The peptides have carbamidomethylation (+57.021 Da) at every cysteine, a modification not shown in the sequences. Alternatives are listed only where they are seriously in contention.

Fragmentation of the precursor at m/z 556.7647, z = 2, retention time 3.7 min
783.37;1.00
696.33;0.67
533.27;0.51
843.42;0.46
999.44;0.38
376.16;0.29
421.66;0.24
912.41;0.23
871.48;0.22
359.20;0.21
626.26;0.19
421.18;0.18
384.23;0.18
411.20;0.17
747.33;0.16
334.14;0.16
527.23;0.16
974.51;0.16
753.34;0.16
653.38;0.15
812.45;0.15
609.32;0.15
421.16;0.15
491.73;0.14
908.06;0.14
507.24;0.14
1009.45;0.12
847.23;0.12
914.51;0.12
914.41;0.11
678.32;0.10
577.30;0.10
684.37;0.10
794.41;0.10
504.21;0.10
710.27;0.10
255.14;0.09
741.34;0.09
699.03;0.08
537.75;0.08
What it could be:
- LSESYSSSPR, 99%
PTMs: none
Error: +0.3 ppm
Matched intensity: 36%
Bonds covered: 5 of 9
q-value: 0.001
From protein: Testis expressed gene 16 (Tex16, F6Z198)
Position in protein: 99-108
Taxon: Mus musculus
Measured neutral mass: 1111.515 Da
Order not fixed by the main ion series: S6-R10
Fragment matches:
- y2-NH3+, 255.14
- y5+, 533.27
- y6-H2O+, 678.32
- y6+, 696.33
- y7+, 783.37
- y8+, 912.41
- y9+, 999.44

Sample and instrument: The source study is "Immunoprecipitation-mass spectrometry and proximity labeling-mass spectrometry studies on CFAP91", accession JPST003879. Derived from Mus musculus. The proteins underwent trypsin digestion.